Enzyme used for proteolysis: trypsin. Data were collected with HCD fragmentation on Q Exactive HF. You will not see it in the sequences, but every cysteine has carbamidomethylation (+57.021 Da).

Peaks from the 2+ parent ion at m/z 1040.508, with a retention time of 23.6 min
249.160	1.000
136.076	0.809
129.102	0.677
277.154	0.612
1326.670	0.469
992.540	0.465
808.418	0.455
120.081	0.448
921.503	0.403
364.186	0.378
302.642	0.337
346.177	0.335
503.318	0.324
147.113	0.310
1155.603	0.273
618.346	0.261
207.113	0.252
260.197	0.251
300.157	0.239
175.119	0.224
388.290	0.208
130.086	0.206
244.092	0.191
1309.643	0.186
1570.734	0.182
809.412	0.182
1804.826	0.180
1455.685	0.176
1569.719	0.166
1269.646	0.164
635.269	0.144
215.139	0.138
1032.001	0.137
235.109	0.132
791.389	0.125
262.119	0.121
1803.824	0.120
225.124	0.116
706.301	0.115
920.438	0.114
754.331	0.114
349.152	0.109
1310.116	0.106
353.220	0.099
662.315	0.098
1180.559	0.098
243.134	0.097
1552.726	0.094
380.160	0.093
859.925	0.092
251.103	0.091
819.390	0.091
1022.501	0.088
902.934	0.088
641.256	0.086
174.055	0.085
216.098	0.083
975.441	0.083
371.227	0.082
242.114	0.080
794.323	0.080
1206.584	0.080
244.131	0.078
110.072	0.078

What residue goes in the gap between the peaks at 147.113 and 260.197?
The interval measures 113.084 and matches leucine or isoleucine (L/I), residue mass 113.084.

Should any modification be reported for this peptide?
The answer is yes: oxidation to kynurenine on W12.

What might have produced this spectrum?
{"IYSFNEGNYALW[Trp->Kynurenin]DDKLK": "90%"}

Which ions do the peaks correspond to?
m/z 147.113: y1
m/z 260.197: y2
m/z 388.290: y3
m/z 503.318: y4
m/z 618.346: y5
m/z 808.418: y6
m/z 921.503: y7
m/z 992.540: y8
m/z 1155.603: y9
m/z 1269.646: y10
m/z 1326.670: y11
m/z 277.154: b2
m/z 364.186: b3
m/z 129.102: y1-H2O
m/z 130.086: y1-NH3
m/z 791.389: y6-NH3
m/z 1309.643: y11-NH3
m/z 1552.726: y13-NH3
m/z 975.441: y16-NH3++
m/z 346.177: b3-H2O
m/z 249.160: a2
m/z 207.113: int. SF-CO
m/z 216.098: int. NE-CO
m/z 235.109: int. SF
m/z 244.092: int. NE
m/z 244.131: int. DK
m/z 251.103: int. YS
m/z 262.119: int. FN
m/z 349.152: int. SFN
m/z 120.081: F immonium
m/z 136.076: Y immonium

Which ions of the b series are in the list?
b2 and b3.

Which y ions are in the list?
y1, y2, y3, y4, y5, y6, y7, y8, y9, y10 and y11.